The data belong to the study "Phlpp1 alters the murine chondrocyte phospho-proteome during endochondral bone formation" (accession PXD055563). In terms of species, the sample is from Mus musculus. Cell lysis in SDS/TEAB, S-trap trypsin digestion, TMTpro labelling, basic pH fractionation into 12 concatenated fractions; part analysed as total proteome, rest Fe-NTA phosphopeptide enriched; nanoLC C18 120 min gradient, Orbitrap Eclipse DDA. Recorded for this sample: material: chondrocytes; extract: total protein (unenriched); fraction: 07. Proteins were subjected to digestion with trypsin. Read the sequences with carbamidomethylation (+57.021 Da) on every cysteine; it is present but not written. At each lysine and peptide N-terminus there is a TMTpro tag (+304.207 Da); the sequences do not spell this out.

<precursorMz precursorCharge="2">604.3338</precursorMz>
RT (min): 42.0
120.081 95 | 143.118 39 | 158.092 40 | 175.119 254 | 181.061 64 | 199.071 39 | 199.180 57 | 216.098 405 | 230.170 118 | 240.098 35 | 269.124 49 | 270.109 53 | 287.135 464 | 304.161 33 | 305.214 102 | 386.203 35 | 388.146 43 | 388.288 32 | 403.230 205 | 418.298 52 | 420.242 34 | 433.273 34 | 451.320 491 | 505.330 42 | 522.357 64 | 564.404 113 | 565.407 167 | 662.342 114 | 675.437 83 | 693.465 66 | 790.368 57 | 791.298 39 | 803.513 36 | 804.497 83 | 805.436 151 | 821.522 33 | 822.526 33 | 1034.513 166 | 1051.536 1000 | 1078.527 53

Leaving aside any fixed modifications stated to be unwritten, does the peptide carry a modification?
None.

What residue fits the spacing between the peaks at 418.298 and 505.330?
The gap equals 87.032 and corresponds to serine (S), which has a residue mass of 87.032.

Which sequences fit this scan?
LSGQDVER
Confidence: almost certain
Alternatives: none in contention

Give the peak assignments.
y1-NH3 = 158.092, y1 = 175.119, y2-NH3 = 287.135, y2 = 304.161, cleaved tag = 305.214, y3-NH3 = 386.203, internal SGQD = 388.146, y3 = 403.230, b1 = 418.298, b2 = 505.330, y7 = 790.368, b5 = 805.436

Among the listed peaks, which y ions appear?
y1, y2, y3 and y7.